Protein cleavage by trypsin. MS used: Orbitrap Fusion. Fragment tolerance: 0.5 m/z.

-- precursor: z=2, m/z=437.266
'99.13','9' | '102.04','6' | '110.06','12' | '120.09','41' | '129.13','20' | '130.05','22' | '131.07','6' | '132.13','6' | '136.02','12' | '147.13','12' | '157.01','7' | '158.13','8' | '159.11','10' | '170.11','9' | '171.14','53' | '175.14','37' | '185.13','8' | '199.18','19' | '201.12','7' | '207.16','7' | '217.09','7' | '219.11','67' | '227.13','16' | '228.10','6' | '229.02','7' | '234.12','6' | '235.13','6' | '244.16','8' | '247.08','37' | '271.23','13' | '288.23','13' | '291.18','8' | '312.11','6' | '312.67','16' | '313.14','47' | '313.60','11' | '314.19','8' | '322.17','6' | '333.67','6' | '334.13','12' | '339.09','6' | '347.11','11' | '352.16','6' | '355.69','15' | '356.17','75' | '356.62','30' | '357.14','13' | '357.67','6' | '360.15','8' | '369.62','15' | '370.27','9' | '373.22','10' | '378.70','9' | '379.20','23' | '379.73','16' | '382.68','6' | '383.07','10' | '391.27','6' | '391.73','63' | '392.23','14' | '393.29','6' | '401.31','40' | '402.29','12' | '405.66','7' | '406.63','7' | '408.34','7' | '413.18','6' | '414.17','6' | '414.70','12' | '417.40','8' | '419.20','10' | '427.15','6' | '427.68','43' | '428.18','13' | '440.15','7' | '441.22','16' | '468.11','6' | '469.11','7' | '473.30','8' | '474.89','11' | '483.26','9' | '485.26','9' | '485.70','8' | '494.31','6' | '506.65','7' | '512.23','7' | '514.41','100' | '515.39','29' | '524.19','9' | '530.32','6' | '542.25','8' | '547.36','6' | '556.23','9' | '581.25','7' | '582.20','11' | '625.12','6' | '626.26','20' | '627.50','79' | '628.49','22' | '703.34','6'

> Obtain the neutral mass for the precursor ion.
872.517 Da [(m/z − 1.00728) × 2].

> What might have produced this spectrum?
DMILILR
Confidence: 0.99

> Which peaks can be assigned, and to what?
mz,ion
514.41,y(4)
627.50,y(5)
219.11,a(2)
401.31,y(3)
247.08,b(2)
175.14,y(1)
515.39,y(4) isotope
628.49,y(5) isotope
379.73,y(6)^2+
271.23,y(2)-NH3
428.18,prec-H2O^2+
288.23,y(2)
402.29,y(3) isotope
473.30,b(4)
158.13,y(1)-NH3
360.15,b(3)
229.02,b(2)-H2O

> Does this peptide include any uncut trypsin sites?
Missed sites: 0.

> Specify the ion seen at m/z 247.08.
m/z 247.08 is labelled b(2), which refers to the first 2 residues (DM), charge 1+.